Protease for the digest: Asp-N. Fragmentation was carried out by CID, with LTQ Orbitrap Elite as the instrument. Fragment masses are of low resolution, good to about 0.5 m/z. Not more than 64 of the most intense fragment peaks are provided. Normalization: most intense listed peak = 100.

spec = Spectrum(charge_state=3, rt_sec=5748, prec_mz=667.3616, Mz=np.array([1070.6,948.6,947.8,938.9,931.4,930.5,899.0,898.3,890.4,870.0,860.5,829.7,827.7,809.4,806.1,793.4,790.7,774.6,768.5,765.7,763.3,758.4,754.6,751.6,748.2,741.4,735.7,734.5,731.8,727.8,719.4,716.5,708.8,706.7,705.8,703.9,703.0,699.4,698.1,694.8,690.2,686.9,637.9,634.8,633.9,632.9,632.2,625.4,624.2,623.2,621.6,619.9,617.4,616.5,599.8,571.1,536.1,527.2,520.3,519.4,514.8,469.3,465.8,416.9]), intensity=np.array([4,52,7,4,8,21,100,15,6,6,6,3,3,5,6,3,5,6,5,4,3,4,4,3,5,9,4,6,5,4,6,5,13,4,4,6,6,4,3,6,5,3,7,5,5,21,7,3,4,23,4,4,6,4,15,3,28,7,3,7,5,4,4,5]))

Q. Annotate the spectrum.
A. y5 = 519.4; y10²⁺ = 536.1; b16³⁺ = 599.8; y17-H2O³⁺ = 623.2; b6 = 734.5; b13²⁺ = 741.4; y8 = 860.5; b16²⁺ = 899.0; b8 = 930.5; b8 iso1 = 931.4; y10 = 1070.6

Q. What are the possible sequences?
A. DTFEKIPVPLNNLEKGVS (prob. 99%)

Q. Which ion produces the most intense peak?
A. The peak at m/z 899.0 is assigned to b16²⁺, which represents the first 16 residues (DTFEKIPVPLNNLEKG), charge 2+.

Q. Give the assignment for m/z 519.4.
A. m/z 519.4 is assigned as y5, that is, the last 5 residues (EKGVS), charge 1+.